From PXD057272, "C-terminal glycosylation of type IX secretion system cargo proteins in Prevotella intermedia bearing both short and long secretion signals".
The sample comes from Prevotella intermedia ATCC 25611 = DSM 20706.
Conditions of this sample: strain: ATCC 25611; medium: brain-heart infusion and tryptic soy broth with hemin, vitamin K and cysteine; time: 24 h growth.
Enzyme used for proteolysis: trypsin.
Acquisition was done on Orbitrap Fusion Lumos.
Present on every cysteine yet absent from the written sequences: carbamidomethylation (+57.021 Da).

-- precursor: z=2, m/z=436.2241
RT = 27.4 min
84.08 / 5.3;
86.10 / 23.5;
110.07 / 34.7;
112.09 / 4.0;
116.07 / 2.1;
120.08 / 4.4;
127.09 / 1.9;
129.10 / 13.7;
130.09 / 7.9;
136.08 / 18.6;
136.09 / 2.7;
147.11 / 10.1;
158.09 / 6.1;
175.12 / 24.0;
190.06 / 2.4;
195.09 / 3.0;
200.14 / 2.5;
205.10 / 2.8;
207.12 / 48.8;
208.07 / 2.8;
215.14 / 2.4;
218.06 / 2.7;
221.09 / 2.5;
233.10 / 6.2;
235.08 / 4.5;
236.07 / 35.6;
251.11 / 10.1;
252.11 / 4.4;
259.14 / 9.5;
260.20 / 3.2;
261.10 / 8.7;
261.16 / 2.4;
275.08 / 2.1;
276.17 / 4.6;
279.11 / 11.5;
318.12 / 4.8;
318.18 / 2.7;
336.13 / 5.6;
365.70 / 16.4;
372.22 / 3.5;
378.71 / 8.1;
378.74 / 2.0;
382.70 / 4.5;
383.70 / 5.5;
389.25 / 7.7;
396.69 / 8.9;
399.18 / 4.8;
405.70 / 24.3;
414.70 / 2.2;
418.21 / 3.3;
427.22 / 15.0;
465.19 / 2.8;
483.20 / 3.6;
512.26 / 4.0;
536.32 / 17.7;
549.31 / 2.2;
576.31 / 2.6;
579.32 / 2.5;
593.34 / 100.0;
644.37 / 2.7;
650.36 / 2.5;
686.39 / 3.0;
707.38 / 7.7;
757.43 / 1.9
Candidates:
1) (pyro)-QHSFITR (0.99)
Modified residues: cyclisation to pyroglutamate on the N-terminus; Molecular formula: C39H58N12O11; Calculated monoisotopic mass: 870.4348 Da; Mass error: -1.3 ppm; Share of listed intensity explained: 28%; From protein: ABC transporter ATP-binding protein (CTM59_05840, A0A2M8TPR6); Neutral mass: 870.434 Da; Order not shown by the fragments: Q1-S3
Interpreted peaks:
84.08 / 5.3 "?";
86.10 / 23.5 "immonium L/I";
110.07 / 34.7 "immonium H";
112.09 / 4.0 "immonium R-NH3";
116.07 / 2.1 "?";
120.08 / 4.4 "immonium F";
127.09 / 1.9 "?";
129.10 / 13.7 "?";
130.09 / 7.9 "?";
136.08 / 18.6 "?";
136.09 / 2.7 "?";
147.11 / 10.1 "?";
158.09 / 6.1 "y1-NH3";
175.12 / 24.0 "y1";
190.06 / 2.4 "?";
195.09 / 3.0 "?";
200.14 / 2.5 "?";
205.10 / 2.8 "?";
207.12 / 48.8 "?";
208.07 / 2.8 "?";
215.14 / 2.4 "?";
218.06 / 2.7 "?";
221.09 / 2.5 "?";
233.10 / 6.2 "?";
235.08 / 4.5 "?";
236.07 / 35.6 "?";
251.11 / 10.1 "?";
252.11 / 4.4 "?";
259.14 / 9.5 "y2-NH3";
260.20 / 3.2 "?";
261.10 / 8.7 "?";
261.16 / 2.4 "?";
275.08 / 2.1 "?";
276.17 / 4.6 "y2";
279.11 / 11.5 "?";
318.12 / 4.8 "b3-H2O";
318.18 / 2.7 "?";
336.13 / 5.6 "b3";
365.70 / 16.4 "?";
372.22 / 3.5 "y3-NH3";
378.71 / 8.1 "?";
378.74 / 2.0 "?";
382.70 / 4.5 "?";
383.70 / 5.5 "?";
389.25 / 7.7 "y3";
396.69 / 8.9 "?";
399.18 / 4.8 "?";
405.70 / 24.3 "?";
414.70 / 2.2 "?";
418.21 / 3.3 "?";
427.22 / 15.0 "precursor-H2O++";
465.19 / 2.8 "b4-H2O";
483.20 / 3.6 "b4";
512.26 / 4.0 "?";
536.32 / 17.7 "y4";
549.31 / 2.2 "?";
576.31 / 2.6 "?";
579.32 / 2.5 "?";
593.34 / 100.0 "?";
644.37 / 2.7 "?";
650.36 / 2.5 "?";
686.39 / 3.0 "?";
707.38 / 7.7 "?";
757.43 / 1.9 "?"